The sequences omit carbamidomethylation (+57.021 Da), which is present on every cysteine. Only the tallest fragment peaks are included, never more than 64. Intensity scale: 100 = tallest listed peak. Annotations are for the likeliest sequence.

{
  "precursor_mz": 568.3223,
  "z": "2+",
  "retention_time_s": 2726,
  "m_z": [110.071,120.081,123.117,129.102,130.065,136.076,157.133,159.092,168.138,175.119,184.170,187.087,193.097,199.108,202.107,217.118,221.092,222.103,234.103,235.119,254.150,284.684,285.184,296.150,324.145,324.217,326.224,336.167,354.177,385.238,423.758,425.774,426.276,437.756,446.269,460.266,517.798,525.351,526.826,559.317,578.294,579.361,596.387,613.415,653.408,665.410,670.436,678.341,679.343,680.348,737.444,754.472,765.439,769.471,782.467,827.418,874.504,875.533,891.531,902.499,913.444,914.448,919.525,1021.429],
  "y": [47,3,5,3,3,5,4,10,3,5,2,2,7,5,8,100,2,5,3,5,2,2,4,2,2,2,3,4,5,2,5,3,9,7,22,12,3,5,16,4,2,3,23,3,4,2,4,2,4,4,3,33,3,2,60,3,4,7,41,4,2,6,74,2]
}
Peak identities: 110.071 [immonium H] | 159.092 [immonium W] | 199.108 [y2-H2O] | 217.118 [y2] | 235.119 [internal-HP] | 296.150 [internal-WH-CO] | 324.145 [internal-WH] | 336.167 [y3-H2O] | 354.177 [y3] | 460.266 [b8(2+)] | 525.351 [b5] | 559.317 [precursor-H2O(2+)] | 579.361 [b6-NH3] | 596.387 [b6] | 754.472 [a7] | 765.439 [b7-NH3] | 782.467 [b7] | 891.531 [a8] | 902.499 [b8-NH3] | 919.525 [b8]
Rank 1: RVGIVAWHPT (confidence 99%)
Modifications: none; Formula: C53H82N16O12; Calculated mass: 1134.6298 Da; Mass error: +0.2 ppm; Explained intensity: 69%; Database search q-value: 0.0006; Observed mass: 1134.630 Da; Order not shown by the fragments: R1-V5, P9-T10

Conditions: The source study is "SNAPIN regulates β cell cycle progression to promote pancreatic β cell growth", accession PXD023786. The sample originates from Mus musculus. The enzyme used for digestion was trypsin. Mass spectrometer: Orbitrap Fusion Lumos. Fragmentation method: HCD.